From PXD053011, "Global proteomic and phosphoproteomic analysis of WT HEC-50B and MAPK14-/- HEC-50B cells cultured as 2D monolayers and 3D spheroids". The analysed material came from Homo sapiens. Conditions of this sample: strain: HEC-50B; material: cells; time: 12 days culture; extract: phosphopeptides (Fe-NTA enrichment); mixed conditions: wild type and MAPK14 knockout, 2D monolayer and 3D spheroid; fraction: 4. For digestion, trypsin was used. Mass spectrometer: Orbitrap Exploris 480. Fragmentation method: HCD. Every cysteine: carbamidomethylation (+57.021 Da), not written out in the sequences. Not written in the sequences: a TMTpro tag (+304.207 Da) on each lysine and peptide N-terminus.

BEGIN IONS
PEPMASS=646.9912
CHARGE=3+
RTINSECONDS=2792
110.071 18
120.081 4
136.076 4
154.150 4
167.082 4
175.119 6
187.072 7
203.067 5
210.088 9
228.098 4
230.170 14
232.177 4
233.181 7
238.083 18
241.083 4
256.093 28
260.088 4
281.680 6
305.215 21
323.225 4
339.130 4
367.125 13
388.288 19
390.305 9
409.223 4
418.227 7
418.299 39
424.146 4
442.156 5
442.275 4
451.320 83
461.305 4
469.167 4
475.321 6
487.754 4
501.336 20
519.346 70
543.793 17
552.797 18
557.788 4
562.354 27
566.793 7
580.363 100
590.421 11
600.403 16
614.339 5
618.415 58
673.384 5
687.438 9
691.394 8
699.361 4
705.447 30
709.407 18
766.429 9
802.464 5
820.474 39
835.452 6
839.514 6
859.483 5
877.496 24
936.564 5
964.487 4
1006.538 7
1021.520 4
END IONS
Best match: LTVSDGES[Phospho]GEEK
Assignment confidence: very strong
Mods: phosphorylation on S8 | Error: +1.9 ppm | Explained intensity: 70% | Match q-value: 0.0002 | Protein match: Transcriptional regulator ATRX (ATRX, P46100) | Location: 1345-1356 | Protein's organism: Homo sapiens | Precursor neutral mass: 1937.952 Da | Residues whose order the peaks leave open: none
Annotated peaks:
451.320 y1
580.363 y2
709.407 y3
766.429 y4
418.299 b1
519.346 b2
618.415 b3
705.447 b4
820.474 b5
877.496 b6
1006.538 b7
562.354 y2-18
281.680 y2-18^2
691.394 y3-18
835.452 y5-98
418.227 y5-98^2
964.487 y6-98
1021.520 y7-98
501.336 b2-18
600.403 b3-18
687.438 b4-18
802.464 b5-18
859.483 b6-18
390.305 a1
590.421 a3
187.072 int(GE)
203.067 int(SD)
260.088 int(SDG)
305.215 intact tag